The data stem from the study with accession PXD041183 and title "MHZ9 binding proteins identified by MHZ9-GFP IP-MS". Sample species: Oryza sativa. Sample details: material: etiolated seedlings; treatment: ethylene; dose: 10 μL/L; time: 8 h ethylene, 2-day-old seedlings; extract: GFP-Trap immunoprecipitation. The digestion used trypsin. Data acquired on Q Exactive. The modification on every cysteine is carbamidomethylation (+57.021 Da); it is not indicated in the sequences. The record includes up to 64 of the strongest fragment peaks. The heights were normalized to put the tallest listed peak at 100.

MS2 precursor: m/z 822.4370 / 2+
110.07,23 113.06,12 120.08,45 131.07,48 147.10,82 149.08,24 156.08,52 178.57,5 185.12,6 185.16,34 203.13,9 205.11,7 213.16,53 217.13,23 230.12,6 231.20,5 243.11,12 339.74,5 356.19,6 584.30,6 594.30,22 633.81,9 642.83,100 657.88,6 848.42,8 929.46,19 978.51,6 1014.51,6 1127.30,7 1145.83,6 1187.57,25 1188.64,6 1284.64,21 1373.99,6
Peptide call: LVFPPELTYLDLSH (99%)
Modifications: none
Elemental formula: C79H118N16O22
Calculated mass: 1642.8607 Da
Error: -0.7 ppm
Backbone bonds with an ion: 8 of 13
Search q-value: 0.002
Taxon: Oryza sativa
Specificity: one end was not made by the enzyme
Assignments:
110.07,23(imm(H)) 113.06,12(?) 120.08,45(imm(F)) 131.07,48(?) 147.10,82(?) 149.08,24(?) 156.08,52(y1) 178.57,5(?) 185.12,6(?) 185.16,34(a2) 203.13,9(?) 205.11,7(?) 213.16,53(b2) 217.13,23(?) 230.12,6(?) 231.20,5(?) 243.11,12(y2) 339.74,5(?) 356.19,6(y3) 584.30,6(y5) 594.30,22(y10^2) 633.81,9(y11-H2O^2) 642.83,100(y11^2) 657.88,6(?) 848.42,8(y7) 929.46,19(?) 978.51,6(?) 1014.51,6(?) 1127.30,7(?) 1145.83,6(?) 1187.57,25(y10) 1188.64,6(?) 1284.64,21(y11) 1373.99,6(?)